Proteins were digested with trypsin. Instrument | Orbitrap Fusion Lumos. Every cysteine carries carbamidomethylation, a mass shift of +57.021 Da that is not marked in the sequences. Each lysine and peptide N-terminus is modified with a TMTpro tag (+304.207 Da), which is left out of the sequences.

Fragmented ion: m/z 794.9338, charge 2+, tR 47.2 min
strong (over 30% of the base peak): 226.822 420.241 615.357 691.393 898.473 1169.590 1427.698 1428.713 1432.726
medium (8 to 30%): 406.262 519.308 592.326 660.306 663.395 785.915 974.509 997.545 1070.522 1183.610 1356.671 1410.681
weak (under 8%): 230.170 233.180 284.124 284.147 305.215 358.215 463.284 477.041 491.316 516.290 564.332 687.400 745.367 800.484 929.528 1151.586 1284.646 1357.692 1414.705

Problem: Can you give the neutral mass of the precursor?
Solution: It is 1587.853 Da, since (m/z − 1.00728) × 2 gives that value.

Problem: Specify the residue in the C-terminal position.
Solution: Arginine [R].

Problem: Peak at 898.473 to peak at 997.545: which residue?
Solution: With a residue mass of 99.068, valine (V) matches the gap of 99.072.

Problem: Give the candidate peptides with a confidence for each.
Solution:
  TGEVPADVAAQAR (prob. 0.99)

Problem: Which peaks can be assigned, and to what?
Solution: internal PAD (284.124); intact tag (305.215); b1 (406.262); b2 (463.284); y5 (516.290); a3 (564.332); b3 (592.326); y6 (615.357); b4 (691.393); y9 (898.473); b7 (974.509); y10 (997.545); y12 (1183.610)
Probable second peptide in the scan: DVPAIEQNAGDR (2+, m/z 794.92): b2 (519.308); y6 (660.306); b4 (687.400); b5 (800.484); b6 (929.528); y10 (1070.522); y11 (1169.590); b11 (1414.705)